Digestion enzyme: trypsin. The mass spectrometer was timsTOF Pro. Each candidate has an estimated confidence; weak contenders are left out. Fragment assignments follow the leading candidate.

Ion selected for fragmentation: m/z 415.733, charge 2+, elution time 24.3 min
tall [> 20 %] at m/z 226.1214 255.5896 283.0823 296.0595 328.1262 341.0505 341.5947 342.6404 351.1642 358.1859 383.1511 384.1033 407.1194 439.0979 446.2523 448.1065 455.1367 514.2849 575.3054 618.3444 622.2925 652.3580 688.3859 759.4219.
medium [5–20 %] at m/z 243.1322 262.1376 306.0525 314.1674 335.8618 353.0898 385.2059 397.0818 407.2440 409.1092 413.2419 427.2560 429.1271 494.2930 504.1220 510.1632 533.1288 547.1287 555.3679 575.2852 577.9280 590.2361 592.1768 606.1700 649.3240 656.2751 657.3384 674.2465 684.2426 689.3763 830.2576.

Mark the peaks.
[(262.1376, "y2 +DK"), (446.2523, "y4 +AL"), (575.3054, "y5 +E"), (688.3859, "y6 +L"), (759.4219, "y7 +A"), (385.2059, "b4")]

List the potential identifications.
AALEALDK
Posterior probability: 99%

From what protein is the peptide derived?
Glycosyltransferase (CCNA_01068, A0A0H3C787), residues 29 to 36.

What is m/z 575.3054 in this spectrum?
m/z 575.3054, ion y5, the last 5 residues (EALDK), charge 1+.